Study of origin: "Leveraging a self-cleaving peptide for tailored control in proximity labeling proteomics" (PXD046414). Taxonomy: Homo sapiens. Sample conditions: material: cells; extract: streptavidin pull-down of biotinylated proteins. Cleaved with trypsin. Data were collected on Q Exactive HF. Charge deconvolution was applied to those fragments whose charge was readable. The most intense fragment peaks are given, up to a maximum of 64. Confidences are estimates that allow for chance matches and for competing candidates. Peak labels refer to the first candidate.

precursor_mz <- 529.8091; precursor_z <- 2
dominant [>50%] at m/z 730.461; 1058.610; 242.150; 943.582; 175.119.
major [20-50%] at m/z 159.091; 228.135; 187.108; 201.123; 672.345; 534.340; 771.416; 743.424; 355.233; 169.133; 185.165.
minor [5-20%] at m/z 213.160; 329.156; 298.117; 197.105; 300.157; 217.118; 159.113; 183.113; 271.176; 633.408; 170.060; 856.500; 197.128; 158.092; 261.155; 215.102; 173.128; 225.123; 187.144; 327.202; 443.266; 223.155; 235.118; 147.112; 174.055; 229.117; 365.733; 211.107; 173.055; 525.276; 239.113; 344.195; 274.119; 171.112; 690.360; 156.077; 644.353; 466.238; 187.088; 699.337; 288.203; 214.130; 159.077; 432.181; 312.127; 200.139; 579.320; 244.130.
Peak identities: 158.09: y1-NH3, 173.06: b2, 175.12: y1, 271.18: y2-NH3, 288.20: y2, 312.13: b3-NH3, 329.16: b3, 344.20: int(PVF), 365.73: y6(2+), 443.27: int(PVFV), 525.28: b5, 534.34: y4, 633.41: y5, 644.35: a6, 672.35: b6, 730.46: y6, 743.42: a7, 771.42: b7, 943.58: y8, 1058.61: parent
Proposed peptide: DGRPVFVIR, probability 0.99
PTMs: none | Monoisotopic mass: 1057.6033 Da | Share of listed intensity explained: 45% | Bond coverage: 8 of 8 | Organism: Homo sapiens | Neutral mass: 1057.604 Da